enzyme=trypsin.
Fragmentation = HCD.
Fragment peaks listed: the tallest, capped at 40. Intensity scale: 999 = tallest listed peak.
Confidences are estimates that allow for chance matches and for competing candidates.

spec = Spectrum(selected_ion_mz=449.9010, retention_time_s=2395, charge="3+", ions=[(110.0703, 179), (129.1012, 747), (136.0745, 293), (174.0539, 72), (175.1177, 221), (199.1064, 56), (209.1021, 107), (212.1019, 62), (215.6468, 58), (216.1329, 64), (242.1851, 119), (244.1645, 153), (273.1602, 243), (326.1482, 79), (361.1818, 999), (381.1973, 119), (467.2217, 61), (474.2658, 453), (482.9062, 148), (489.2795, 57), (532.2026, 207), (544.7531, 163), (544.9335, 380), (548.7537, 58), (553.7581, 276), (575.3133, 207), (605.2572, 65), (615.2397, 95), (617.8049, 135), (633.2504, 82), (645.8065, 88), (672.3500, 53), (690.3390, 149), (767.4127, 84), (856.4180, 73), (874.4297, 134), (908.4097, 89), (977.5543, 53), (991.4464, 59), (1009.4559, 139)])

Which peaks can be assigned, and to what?
* 175.12 = y1+ +R
* 361.18 = y3+ +GE
* 474.27 = y4+ +L
* 575.31 = y5+ +T
* 690.34 = y6+ +D
* 908.41 = y7+ +W(+31.99)
* 1009.46 = y8+ +T
* 553.76 = y9++ +P
* 617.80 = y10++ +K
* 242.19 = b2+ +LK
* 874.43 = b7+
* 991.45 = y8-H2O+
* 544.75 = y9-H2O++
* 856.42 = b7-H2O+
* 199.11 = internal-PT
* 532.20 = internal-PTW(+31.99)D
* 633.25 = internal-PTW(+31.99)DT

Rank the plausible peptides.
LKPTW(+31.99)DTLGER (0.90)

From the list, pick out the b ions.
b2 and b7.

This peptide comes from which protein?
Protein disulfide-isomerase (FGENESH: predicted gene_13.52, A0A0K3CT26, Rhodotorula toruloides), residues 441 to 451; number of other genes with the same peptide: 3.